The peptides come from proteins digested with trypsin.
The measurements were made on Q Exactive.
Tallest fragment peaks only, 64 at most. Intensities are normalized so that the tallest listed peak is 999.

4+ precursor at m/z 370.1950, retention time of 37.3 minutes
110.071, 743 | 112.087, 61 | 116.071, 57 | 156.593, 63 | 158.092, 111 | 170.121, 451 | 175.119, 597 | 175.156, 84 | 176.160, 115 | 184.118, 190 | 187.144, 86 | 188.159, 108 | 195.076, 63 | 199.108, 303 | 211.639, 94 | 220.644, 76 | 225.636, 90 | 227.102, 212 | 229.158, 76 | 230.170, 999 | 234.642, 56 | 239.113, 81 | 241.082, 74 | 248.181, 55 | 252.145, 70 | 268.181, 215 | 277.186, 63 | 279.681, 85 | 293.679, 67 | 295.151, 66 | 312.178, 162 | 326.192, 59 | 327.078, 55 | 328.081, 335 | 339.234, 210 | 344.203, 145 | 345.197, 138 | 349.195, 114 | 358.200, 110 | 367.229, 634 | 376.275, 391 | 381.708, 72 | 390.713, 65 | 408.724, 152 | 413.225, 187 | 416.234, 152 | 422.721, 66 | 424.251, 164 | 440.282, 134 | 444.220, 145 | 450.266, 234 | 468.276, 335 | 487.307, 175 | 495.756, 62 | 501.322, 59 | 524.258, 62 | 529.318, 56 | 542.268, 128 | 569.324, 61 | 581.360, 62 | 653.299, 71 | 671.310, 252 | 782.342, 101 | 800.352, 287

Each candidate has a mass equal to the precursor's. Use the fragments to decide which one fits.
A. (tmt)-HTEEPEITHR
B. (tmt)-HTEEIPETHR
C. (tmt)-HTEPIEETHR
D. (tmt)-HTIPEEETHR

D, that is, (tmt)-HTIPEEETHR.

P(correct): 0.99
Peak identities:
110.071,imm H
112.087,imm R-NH3
156.593,y2^2
158.092,y1-NH3
175.119,y1
184.118,b1^2
199.108,int(PE-CO)
225.636,b2-H2O^2
227.102,int(PE)
230.170,cleaved tag
234.642,b2^2
239.113,int(TH)
295.151,y2-NH3
312.178,y2
339.234,a1
367.229,b1
413.225,y3
440.282,a2
450.266,b2-H2O
468.276,b2
524.258,y4-H2O
542.268,y4
581.360,b3
653.299,y5-H2O
671.310,y5
782.342,y6-H2O
800.352,y6